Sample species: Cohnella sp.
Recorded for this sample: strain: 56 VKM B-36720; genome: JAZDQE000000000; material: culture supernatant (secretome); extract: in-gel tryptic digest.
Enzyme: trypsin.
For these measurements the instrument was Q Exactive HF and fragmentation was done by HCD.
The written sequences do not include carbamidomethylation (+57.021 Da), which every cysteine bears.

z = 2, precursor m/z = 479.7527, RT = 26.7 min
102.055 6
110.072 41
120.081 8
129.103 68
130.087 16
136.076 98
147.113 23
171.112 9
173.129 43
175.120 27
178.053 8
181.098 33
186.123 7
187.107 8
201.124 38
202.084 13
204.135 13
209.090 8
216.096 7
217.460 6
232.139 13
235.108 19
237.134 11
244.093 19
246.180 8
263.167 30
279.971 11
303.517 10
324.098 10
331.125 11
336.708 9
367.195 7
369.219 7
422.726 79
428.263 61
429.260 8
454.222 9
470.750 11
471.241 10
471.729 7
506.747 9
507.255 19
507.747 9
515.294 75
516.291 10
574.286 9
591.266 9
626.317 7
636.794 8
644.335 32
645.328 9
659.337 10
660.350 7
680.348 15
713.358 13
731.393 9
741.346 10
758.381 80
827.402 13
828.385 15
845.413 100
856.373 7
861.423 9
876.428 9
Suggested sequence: ISNESPVGR
Probability: 0.99
Lower-ranked matches: none
Modified residues: none
Molecular formula: C39H67N13O15
Precursor error: +3.0 ppm
Backbone bonds with an ion: 7 of 8
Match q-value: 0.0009
Neutral mass: 957.491 Da
Explained peaks:
  845.41 y8
  758.38 y7
  515.29 y5
  428.26 y4
  173.13 a2
  201.12 b2
  644.34 y6
  175.12 y1
  244.09 int NE
  828.39 y8-NH3
  202.08 int SN
  827.40 y8-H2O
  232.14 y2
  331.13 int SNE
  470.75 p-H2O++
  471.24 p-NH3++
  741.35 y7-NH3
  216.10 int NE-CO
  102.06 immonium E